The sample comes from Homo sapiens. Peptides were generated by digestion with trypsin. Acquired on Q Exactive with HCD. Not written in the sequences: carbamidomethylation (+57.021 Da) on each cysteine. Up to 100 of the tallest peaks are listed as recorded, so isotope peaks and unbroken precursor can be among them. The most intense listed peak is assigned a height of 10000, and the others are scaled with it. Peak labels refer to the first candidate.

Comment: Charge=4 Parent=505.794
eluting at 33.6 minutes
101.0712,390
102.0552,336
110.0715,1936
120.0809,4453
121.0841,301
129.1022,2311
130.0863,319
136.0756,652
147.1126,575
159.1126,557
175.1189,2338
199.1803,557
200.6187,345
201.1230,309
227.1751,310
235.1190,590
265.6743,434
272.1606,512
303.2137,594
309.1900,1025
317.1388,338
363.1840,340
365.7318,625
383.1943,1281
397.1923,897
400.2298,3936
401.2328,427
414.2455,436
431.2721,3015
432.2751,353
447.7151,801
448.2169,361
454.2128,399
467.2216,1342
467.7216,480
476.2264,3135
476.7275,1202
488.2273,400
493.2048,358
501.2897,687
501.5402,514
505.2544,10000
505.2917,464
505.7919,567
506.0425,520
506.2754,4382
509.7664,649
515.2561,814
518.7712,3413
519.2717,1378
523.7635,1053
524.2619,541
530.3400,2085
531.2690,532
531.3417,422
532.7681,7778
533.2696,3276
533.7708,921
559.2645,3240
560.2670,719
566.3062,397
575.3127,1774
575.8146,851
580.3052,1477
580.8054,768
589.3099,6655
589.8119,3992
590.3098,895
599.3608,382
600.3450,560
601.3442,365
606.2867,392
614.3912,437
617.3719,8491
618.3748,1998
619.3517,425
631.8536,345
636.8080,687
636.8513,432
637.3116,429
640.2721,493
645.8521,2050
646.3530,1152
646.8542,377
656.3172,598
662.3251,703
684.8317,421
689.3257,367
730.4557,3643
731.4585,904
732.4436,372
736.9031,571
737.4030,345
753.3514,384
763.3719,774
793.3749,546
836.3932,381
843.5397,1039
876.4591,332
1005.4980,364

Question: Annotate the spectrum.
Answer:
175.1189 → y1 +R
303.2137 → y2 +K
431.2721 → y3 +Q
530.3400 → y4 +V
265.6743 → y4^2
617.3719 → y5 +S
309.1900 → y5^2
730.4557 → y6 +L
365.7318 → y6^2
843.5397 → y7 +L
614.3912 → y11^2
317.1388 → b2 +CR
559.2645 → b4 +IE
656.3172 → b5 +P
793.3749 → b6 +H
397.1923 → b6^2
447.7151 → b7^2 +T
476.2264 → b8^2 +G
532.7681 → b9^2 +L
589.3099 → b10^2 +L
645.8521 → b11^2 +L
414.2455 → y3-17
599.3608 → y5-18
600.3450 → y5-17
467.2216 → b8-18^2
523.7635 → b9-18^2
580.3052 → b10-18^2
636.8513 → b11-18^2
736.9031 → b13-18^2
531.2690 → a4
501.2897 → precursor-18^4
501.5402 → precursor-17^4
505.7919 → precursor^4
199.1803 → int. LL-28
201.1230 → int. LS
227.1751 → int. LL
235.1190 → int. PH
272.1606 → int. TGL
506.2754 → int. PHTGL
619.3517 → int. PHTGLL
101.0712 → imm Q
102.0552 → imm E
110.0715 → imm H
432.2751 → y3 13C
448.2169 → b7^2 13C
467.7216 → b8-18^2 13C
476.7275 → b8^2 13C
506.0425 → precursor^4 13C
524.2619 → b9-18^2 13C
531.3417 → y4 13C
533.2696 → b9^2 13C
533.7708 → b9^2 13C2
560.2670 → b4 13C
580.8054 → b10-18^2 13C
589.8119 → b10^2 13C
590.3098 → b10^2 13C2
601.3442 → y5-17 13C
618.3748 → y5 13C
646.3530 → b11^2 13C
646.8542 → b11^2 13C2
731.4585 → y6 13C
737.4030 → b13-18^2 13C

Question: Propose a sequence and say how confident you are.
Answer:
1. CRIEPHTGLLLLSVQKR	confident

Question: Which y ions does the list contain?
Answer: y1, y2, y3, y4, y5, y6, y7 and y11.